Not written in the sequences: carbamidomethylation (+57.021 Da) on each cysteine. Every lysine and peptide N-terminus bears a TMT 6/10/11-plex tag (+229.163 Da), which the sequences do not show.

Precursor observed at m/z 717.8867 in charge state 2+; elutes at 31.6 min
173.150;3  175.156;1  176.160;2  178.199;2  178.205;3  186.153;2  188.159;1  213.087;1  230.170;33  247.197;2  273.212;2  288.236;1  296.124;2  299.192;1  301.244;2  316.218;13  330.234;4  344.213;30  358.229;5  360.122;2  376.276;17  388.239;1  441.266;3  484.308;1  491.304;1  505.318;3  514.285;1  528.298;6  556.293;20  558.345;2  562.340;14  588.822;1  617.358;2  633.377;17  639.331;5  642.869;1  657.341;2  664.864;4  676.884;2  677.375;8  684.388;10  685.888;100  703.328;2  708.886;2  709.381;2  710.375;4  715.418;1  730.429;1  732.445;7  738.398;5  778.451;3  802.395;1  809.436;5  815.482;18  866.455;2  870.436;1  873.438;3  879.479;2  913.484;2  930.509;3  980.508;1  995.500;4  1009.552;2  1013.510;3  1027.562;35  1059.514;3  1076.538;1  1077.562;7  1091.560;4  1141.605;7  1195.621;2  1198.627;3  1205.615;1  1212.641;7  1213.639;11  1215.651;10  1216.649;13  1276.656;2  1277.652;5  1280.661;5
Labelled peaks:
ion	m/z
y1	376.276
y2	505.318
y3	562.340
y4	633.377
y5	732.445
y6	879.479
y8	1091.560
b1	344.213
b2	441.266
b3	556.293
b4	703.328
b5	802.395
b6	873.438
y5-NH3	715.418
y6-CH4SO	815.482
y7-CH4SO	930.509
y8-CH4SO	1027.562
b4-CH4SO	639.331
b5-CH4SO	738.398
b6-CH4SO	809.436
b7-CH4SO	866.455
b8-CH4SO	995.500
a1	316.218
a3	528.298
parent-CH4SO²⁺	685.888
parent-H2O²⁺	708.886
PDM(ox) internal	360.122
cleaved tag	230.170
parent-H2O²⁺+i	709.381
First choice: NPDM(ox)VAGEK
P(correct): 0.99
Modified residues: oxidation on M4
Molecular formula: C55[13C]8H105N13[15N]2O20S
Calculated mass: 1433.7590 Da
Explained intensity: 68%
Bonds covered: 8 of 8
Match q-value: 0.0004
Protein: Eukaryotic translation initiation factor 2 subunit 2 (Eif2s2, Q99L45)
Position in protein: 189-197
Species: Mus musculus

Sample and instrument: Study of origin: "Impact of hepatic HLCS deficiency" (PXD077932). This sample is of Mus musculus origin. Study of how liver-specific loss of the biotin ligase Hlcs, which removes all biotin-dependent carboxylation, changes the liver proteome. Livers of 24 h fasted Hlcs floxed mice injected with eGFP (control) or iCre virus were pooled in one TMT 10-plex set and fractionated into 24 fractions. Experimental condition: run type: fraction series; material: liver; genotype: Hlcs floxed; time: 24 h fasted; tmt mix: eGFP-injected control and iCre-injected Hlcs liver knockout; fraction: 19. enzyme=trypsin. MS/MS on Orbitrap Fusion Lumos, fragmentation by HCD.